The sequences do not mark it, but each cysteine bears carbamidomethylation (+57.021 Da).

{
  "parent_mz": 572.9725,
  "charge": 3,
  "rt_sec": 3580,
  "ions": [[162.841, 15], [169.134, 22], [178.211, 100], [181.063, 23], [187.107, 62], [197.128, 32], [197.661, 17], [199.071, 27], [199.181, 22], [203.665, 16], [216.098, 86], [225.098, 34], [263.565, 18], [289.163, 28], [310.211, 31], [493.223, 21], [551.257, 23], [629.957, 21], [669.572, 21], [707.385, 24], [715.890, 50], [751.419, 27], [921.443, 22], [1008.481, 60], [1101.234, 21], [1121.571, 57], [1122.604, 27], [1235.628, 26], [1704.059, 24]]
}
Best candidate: SQAPVLLSQK[GG]FDNR
Conf.: very high, 99%
Other possibilities: none in contention
Mods: a diglycine remnant of ubiquitin on K10
Chemical formula: C74H121N23O24
Monoisotopic mass: 1715.8955 Da
Precursor mass error: +0.1 ppm
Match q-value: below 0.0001
Source protein: Probable ATP-dependent RNA helicase DDX60 (DDX60, Q8IY21)
Assigned peaks:
216.10	b2
1008.48	y7
1121.57	y8
715.89	y11++
197.13	int. PV
310.21	int. PVL
289.16	y2
751.42	y12++
199.07	b2-NH3
707.39	y11-NH3++
551.26	y4
921.44	y6
169.13	int. PV-CO

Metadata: Source species: Homo sapiens. Sample conditions: strain: HEK293T; material: cells; genotype: mysterin wild type overexpression; extract: K-ε-GG ubiquitin remnant peptide enrichment. The proteins underwent trypsin digestion. Data were collected with HCD fragmentation on Orbitrap Fusion Lumos.